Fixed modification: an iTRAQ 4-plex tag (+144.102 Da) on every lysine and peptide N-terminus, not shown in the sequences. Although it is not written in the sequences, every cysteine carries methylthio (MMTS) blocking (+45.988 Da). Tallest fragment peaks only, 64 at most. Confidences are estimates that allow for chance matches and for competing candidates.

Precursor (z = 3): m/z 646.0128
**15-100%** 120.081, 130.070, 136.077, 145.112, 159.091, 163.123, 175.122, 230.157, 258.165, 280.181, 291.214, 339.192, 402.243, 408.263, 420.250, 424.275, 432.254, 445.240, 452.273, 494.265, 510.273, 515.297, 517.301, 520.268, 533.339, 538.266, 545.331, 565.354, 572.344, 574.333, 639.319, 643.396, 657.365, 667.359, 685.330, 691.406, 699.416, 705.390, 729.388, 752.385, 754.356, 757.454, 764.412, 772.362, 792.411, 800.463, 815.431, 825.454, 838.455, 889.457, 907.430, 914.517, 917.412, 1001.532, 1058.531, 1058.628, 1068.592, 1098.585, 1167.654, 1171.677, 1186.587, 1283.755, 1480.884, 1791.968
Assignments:
imm. W 159.091
y1 175.122
b2 339.192
a3 424.275
y4 432.254
b3 452.273
y5 545.331
b4 565.354
b11-17(2+) 639.319
y7 699.416
y8 800.463
b6 838.455
y9 914.517
y10 1001.532
y11 1098.585
Best candidate: GHLLWSPSNTGPLAVSR [almost certain, 99%]
Chemical formula: C84[13C]3H138N25[15N]O24
Calculated mass: 1935.0448 Da
Mass error: -14.6 ppm
Intensity explained: 30%
Bonds covered: 11 of 16
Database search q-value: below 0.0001
Protein: Glycosyltransferase family 1 protein (DN052_13145, A0A2W1KFA9)
Protein's organism: Acidithiobacillus ferrooxidans
Order taken from the database: G1-H2, W5-S6, G11-P12, A14-S16

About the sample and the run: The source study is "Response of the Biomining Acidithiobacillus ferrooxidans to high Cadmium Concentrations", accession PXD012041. Organism: Acidithiobacillus ferrooxidans ATCC 53993. Recorded for this sample: strain: ATCC 53993; material: cells; itraq mix: control (114), adapted to 100 mM CdSO4 (115), 60 min shock in 75 mM CdSO4 (116). Digested with trypsin. Instrument of acquisition: TripleTOF 5600.